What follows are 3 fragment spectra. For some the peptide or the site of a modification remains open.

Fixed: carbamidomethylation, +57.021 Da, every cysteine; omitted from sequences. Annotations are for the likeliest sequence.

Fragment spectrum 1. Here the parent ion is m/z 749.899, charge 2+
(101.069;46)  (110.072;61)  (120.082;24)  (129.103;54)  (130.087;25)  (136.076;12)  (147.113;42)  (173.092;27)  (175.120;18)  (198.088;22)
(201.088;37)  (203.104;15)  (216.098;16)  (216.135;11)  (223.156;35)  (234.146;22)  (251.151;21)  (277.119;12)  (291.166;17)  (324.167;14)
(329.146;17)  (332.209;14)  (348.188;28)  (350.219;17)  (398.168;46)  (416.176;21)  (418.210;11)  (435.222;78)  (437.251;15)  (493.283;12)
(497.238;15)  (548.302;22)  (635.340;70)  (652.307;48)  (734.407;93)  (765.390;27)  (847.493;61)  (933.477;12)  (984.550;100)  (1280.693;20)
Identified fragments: 147.11 y1, 234.15 y2, 291.17 y3, 348.19 y4, 435.22 y5, 548.30 y6, 635.34 y7, 734.41 y8, 847.49 y9, 984.55 y10, 201.09 b2, 329.15 b3, 416.18 b4, 652.31 b6, 765.39 b7, 129.10 y1-H2O, 130.09 y1-NH3, 216.14 y2-H2O, 1280.69 y13-H2O, 398.17 b4-H2O, 497.24 b5-H2O, 933.48 b9-H2O, 173.09 a2, 198.09 internal QS-H2O, 216.10 internal QS, 223.16 internal HI-CO, 251.15 internal HI, 324.17 internal SVH, 350.22 internal VHI, 437.25 internal SVHI, 110.07 Imm-H
Call: AEQSVHIVSISGGSK [moderate, 75%]; alternatively another sequence or form [very weak, 25%]
Neutral mass: 1497.783 Da

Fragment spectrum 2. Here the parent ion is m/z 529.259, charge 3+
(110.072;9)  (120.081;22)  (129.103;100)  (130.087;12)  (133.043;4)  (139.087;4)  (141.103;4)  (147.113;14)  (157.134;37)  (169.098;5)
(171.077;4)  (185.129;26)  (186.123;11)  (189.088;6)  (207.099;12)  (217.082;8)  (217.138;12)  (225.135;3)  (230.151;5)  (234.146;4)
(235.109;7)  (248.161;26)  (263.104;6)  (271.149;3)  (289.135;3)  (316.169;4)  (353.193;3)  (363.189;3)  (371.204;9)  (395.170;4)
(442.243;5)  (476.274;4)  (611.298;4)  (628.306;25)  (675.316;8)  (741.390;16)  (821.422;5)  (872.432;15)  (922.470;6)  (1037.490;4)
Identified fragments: 147.11 y1, 248.16 y2, 363.19 y3, 476.27 y4, 821.42 y7, 922.47 y8, 1037.49 y9, 186.12 b2, 129.10 y1-H2O, 130.09 y1-NH3, 230.15 y2-H2O, 169.10 b2-NH3, 120.08 Imm-F, 133.04 Imm-C(cam)
Call: GKTDFDTGCKLDTK [moderate, 75%]; alternatively another sequence or form [very weak, 25%]
Neutral mass: 1584.755 Da

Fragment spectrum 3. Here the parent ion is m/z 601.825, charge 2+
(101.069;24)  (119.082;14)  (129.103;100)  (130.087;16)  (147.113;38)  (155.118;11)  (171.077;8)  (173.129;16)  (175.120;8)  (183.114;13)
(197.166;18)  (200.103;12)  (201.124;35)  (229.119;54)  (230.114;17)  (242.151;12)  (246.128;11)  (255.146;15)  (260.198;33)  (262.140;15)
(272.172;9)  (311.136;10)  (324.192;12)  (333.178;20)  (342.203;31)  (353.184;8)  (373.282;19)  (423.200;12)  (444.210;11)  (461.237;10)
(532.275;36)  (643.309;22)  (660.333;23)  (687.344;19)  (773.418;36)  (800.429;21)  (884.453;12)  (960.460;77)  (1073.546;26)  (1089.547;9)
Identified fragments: 147.11 y1, 262.14 y2, 333.18 y3, 461.24 y4, 532.28 y5, 660.33 y6, 773.42 y7, 1089.55 y10, 201.12 b2, 129.10 y1-H2O, 130.09 y1-NH3, 444.21 y4-NH3, 643.31 y6-NH3, 884.45 y8-NH3, 183.11 b2-H2O, 173.13 a2
Call: LSTQIQAQADK [moderate, 75%]; alternatively another sequence or form [very weak, 25%]
Neutral mass: 1201.635 Da

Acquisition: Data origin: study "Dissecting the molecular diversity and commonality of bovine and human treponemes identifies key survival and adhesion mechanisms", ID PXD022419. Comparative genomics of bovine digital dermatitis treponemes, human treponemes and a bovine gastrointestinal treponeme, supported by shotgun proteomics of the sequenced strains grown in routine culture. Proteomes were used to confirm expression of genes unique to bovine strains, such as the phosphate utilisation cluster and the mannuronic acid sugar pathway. Sample details: organism: Treponema sp. T19; material: cell pellet. The sample was digested using trypsin. What were the spectra measured on? Q Exactive.